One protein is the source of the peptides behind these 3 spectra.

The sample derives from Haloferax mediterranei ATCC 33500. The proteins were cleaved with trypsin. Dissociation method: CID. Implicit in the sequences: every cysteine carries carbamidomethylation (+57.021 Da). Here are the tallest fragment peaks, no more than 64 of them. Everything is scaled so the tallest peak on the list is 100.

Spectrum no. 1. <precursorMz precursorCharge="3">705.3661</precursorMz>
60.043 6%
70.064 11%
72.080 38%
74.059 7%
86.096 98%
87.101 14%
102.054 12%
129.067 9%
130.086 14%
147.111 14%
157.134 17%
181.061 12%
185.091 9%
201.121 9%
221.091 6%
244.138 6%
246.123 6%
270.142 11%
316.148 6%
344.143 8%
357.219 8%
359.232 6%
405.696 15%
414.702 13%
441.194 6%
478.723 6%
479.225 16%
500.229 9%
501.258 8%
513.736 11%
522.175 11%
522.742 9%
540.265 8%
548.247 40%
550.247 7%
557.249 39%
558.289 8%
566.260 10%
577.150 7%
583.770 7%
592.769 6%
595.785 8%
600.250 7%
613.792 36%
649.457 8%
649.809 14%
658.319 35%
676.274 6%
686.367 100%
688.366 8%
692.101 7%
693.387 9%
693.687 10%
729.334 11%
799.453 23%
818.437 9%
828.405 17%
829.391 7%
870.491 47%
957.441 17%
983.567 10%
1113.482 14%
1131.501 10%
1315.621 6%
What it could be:
1) CIRDPSVESSIAIPVDEVK [0.99]
Identified fragments: 147.111: y_1; 74.059: y_1++; 686.367: y_6; 799.453: y_7; 870.491: y_8; 983.567: y_9; 693.387: y_13++; 729.334: b_6; 828.405: b_7; 414.702: b_7++; 957.441: b_8; 479.225: b_8++; 522.742: b_9++; 1131.501: b_10; 566.260: b_10++; 1315.621: b_12; 658.319: b_12++; 130.086: y_1-NH3; 357.219: y_3-H2O; 405.696: b_7-H2O++; 513.736: b_9-H2O++; 1113.482: b_10-H2O; 557.249: b_10-H2O++; 613.792: b_11-H2O++; 649.809: b_12-NH3++; 246.123: a_2; 185.091: int. PS; 201.121: int. SI; 316.148: int. SVE; 344.143: int. VDE; 441.194: int. PVDE; 540.265: int. PVDEV; 60.043: Imm-S; 70.064: Imm-P; 72.080: Imm-V; 86.096: Imm-L/I; 102.054: Imm-E; 87.101: Imm-L/I isotope

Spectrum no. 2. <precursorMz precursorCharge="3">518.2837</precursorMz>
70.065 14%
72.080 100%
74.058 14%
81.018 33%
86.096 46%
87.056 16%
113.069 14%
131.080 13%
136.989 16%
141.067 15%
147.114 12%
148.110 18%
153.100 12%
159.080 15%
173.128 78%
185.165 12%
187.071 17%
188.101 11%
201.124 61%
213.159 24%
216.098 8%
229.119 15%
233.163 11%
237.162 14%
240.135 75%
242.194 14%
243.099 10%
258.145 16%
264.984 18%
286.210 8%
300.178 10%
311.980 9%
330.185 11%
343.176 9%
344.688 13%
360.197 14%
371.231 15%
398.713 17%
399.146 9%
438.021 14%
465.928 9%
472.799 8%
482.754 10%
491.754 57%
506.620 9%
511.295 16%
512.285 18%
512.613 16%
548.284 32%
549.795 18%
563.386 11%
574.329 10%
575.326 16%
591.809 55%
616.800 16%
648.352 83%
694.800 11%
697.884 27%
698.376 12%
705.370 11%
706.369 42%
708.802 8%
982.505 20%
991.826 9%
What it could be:
1) GTVISIGEDAVAHGVK [0.99]
Identified fragments: 147.114: y_1; 511.295: y_5; 398.713: y_8++; 982.505: y_10; 491.754: y_10++; 548.284: y_11++; 591.809: y_12++; 648.352: y_13++; 697.884: y_14++; 258.145: b_3; 371.231: b_4; 482.754: y_10-H2O++; 141.067: b_2-H2O; 240.135: b_3-H2O; 131.080: a_2; 512.285: parent-H2O+++; 512.613: parent-NH3+++; 173.128: int. TV-CO; 185.165: int. VI-CO; 187.071: int. GE; 201.124: int. TV; 213.159: int. VI; 72.080: Imm-V; 86.096: Imm-L/I

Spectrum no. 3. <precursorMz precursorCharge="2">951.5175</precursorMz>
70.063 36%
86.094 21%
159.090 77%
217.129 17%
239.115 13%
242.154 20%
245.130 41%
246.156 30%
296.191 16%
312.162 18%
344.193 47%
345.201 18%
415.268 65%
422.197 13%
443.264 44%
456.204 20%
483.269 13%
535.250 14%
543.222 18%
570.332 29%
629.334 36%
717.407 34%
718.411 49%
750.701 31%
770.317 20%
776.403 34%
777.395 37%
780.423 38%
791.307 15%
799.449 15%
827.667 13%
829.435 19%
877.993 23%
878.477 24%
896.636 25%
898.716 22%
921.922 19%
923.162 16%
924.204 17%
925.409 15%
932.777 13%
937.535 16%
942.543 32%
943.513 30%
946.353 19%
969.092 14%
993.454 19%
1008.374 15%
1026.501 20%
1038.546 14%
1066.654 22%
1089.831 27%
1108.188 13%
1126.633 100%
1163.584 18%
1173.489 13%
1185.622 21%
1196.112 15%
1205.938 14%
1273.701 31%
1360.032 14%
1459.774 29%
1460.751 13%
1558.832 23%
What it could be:
1) FPVVGEFPVNVFGGPLAR [0.99]
Identified fragments: 246.156: y_2; 570.332: y_6; 717.407: y_7; 1126.633: y_11; 1273.701: y_12; 1459.774: y_14; 1558.832: y_15; 877.993: y_17++; 245.130: b_2; 344.193: b_3; 443.264: b_4; 629.334: b_6; 776.403: b_7; 1185.622: b_11; 799.449: y_8-NH3; 217.129: a_2; 415.268: a_4; 70.063: Imm-P; 86.094: Imm-L/I

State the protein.
NAD(P)/FAD-dependent oxidoreductase (ndh, I3R533).

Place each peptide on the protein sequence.
CIRDPSVESSIAIPVDEVK (49-67), GTVISIGEDAVAHGVK (337-352), FPVVGEFPVNVFGGPLAR (353-370).

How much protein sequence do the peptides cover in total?
The peptides include 53 of the 397 residues of the protein (13%).